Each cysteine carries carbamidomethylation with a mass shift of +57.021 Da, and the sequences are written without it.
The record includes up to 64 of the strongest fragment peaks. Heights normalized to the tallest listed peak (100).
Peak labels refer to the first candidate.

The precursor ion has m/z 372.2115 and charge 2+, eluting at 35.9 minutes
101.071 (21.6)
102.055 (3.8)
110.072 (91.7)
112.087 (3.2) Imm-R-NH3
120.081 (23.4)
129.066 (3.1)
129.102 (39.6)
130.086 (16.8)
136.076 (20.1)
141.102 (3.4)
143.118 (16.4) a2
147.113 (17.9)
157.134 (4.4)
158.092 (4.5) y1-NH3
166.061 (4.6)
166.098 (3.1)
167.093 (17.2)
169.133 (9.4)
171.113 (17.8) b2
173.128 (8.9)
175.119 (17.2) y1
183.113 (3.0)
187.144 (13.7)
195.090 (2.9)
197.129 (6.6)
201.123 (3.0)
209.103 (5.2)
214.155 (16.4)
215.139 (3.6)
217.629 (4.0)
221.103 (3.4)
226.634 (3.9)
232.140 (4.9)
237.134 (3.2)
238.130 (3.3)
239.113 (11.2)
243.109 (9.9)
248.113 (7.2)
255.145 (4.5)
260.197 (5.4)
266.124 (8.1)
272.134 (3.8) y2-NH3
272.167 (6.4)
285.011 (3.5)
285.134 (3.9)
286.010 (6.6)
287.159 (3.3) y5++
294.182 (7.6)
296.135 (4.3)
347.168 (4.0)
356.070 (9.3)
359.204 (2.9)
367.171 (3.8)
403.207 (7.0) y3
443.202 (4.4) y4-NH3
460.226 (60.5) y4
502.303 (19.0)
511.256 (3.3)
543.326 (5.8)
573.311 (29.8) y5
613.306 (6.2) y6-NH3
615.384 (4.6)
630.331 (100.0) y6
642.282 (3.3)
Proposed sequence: LGLGNNR
Chance of being right: 0.98
Could also be: nothing close
Mods: none
Precursor error: -0.2 ppm
Share of listed intensity explained: 35%
Backbone bonds with an ion: 5 of 6
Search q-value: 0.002
Species: Mus musculus
Precursor neutral mass: 742.408 Da
Stretches of unproven order: none

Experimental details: Origin (species): Mus musculus. Conditions of this sample: genotype: wild type; material: bladder; extract: integral membrane fraction (carbonate-extracted); time: adult. Proteolysis: trypsin.